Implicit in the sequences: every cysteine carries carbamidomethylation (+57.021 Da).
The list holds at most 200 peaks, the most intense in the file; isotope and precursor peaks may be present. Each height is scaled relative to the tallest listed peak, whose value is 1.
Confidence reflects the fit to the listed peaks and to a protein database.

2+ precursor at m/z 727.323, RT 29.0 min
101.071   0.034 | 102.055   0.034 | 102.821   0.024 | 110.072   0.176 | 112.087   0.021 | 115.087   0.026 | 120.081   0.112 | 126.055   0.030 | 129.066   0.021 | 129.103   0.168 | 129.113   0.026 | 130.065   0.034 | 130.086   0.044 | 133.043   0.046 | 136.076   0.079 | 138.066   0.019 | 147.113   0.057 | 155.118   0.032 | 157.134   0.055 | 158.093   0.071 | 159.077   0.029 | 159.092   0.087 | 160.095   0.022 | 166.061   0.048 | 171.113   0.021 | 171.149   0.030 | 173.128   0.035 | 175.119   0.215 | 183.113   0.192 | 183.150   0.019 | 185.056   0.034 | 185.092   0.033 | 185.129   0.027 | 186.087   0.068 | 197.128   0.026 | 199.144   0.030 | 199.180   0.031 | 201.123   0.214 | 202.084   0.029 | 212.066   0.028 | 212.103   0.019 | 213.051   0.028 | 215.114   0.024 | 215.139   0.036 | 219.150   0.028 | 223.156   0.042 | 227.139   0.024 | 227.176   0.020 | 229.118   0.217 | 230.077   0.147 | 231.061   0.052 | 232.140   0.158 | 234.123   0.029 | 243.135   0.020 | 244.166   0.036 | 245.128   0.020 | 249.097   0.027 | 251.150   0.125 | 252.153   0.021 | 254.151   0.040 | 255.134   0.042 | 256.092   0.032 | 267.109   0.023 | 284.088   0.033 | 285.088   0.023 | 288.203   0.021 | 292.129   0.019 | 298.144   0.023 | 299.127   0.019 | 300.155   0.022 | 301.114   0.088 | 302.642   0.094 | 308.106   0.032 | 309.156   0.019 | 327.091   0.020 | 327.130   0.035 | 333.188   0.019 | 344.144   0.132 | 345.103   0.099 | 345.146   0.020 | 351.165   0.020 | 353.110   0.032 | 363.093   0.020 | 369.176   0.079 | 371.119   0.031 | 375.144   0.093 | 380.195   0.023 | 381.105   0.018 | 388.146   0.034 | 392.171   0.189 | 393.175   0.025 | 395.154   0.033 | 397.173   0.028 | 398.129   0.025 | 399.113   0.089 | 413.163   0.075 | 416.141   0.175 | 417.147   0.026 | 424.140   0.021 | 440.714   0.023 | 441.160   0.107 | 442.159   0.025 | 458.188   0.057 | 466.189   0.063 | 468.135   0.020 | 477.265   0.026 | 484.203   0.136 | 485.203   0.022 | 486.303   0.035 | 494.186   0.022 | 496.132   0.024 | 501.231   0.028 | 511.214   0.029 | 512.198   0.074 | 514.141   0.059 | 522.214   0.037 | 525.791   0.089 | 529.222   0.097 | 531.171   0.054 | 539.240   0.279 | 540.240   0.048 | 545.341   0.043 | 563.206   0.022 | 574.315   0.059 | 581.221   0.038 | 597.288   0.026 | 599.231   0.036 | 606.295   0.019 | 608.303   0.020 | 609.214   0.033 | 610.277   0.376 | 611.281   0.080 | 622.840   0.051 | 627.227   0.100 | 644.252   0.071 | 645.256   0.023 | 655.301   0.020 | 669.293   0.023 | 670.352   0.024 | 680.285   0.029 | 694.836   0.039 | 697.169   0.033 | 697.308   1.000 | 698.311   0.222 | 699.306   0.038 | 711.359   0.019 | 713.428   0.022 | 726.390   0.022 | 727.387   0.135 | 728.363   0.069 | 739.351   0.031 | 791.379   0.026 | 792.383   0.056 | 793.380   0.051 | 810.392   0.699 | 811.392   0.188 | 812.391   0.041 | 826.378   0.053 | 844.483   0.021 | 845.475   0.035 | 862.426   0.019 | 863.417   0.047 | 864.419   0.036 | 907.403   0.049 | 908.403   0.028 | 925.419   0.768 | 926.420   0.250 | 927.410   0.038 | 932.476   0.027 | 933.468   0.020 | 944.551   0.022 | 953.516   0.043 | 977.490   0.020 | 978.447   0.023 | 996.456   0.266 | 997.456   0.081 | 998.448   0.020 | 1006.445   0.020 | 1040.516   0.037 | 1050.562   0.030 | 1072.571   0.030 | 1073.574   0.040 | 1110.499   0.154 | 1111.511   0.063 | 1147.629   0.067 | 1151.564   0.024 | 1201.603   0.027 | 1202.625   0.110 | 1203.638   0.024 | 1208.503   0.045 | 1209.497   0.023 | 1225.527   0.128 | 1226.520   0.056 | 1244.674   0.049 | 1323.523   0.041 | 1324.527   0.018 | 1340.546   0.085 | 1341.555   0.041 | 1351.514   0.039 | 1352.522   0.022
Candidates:
1. LDDNADLSAFCGR | high
Theoretical neutral mass: 1452.6303 Da; Protein: Isocitrate dehydrogenase [NADP] (EmuJ_001068500, A0A068YDW6); Position in protein: 356-368; Order taken from the database: none
Peak annotations: 175.12 = y1 | 232.14 = y2 | 392.17 = y3 | 539.24 = y4 | 610.28 = y5 | 697.31 = y6 | 810.39 = y7 | 925.42 = y8 | 996.46 = y9 | 1110.50 = y10 | 1225.53 = y11 | 1340.55 = y12 | 229.12 = b2 | 344.14 = b3 | 458.19 = b4 | 529.22 = b5 | 644.25 = b6 | 158.09 = y1-NH3 | 215.11 = y2-NH3 | 375.14 = y3-NH3 | 522.21 = y4-NH3 | 680.29 = y6-NH3 | 792.38 = y7-H2O | 907.40 = y8-H2O | 978.45 = y9-H2O | 1208.50 = y11-NH3 | 1323.52 = y12-NH3 | 441.16 = b4-NH3 | 511.21 = b5-H2O | 512.20 = b5-NH3 | 627.23 = b6-NH3 | 201.12 = a2 | 501.23 = a5 | 159.08 = int. SA | 186.09 = int. NA | 202.08 = int. DN-CO | 230.08 = int. DN | 231.06 = int. DD | 300.16 = int. ADL | 301.11 = int. DNA | 308.11 = int. FC | 345.10 = int. DDN | 416.14 = int. DDNA | 112.09 = R-NH3 immonium | 120.08 = F immonium | 129.11 = R immonium | 133.04 = C(cam) immonium | 345.15 = b3 M+1 | 393.18 = y3 M+1 | 417.15 = int. DDNA M+1 | 442.16 = b4-NH3 M+1 | 540.24 = y4 M+1 | 611.28 = y5 M+1 | 645.26 = b6 M+1 | 698.31 = y6 M+1 | 793.38 = y7-H2O M+1 | 811.39 = y7 M+1 | 812.39 = y7 M+2 | 908.40 = y8-H2O M+1 | 926.42 = y8 M+1 | 997.46 = y9 M+1 | 1111.51 = y10 M+1 | 1209.50 = y11-NH3 M+1 | 1226.52 = y11 M+1 | 1324.53 = y12-NH3 M+1 | 1341.56 = y12 M+1

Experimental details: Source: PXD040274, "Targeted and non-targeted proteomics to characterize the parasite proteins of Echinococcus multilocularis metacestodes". The biological source of the sample is Echinococcus multilocularis. The study characterises the proteome of in vitro grown Echinococcus multilocularis metacestodes, comparing vesicle tissue, vesicle fluid and conditioned culture medium, plus vesicle fluid from infected mice, and uses targeted proteomics to follow uptake of HA-tagged antigen B subunits. Conditions of this sample: material: metacestode vesicle tissue; method: nanoLC C18, Q Exactive, data-dependent label-free. Digestion protease: trypsin. For these spectra the fragmentation method was HCD.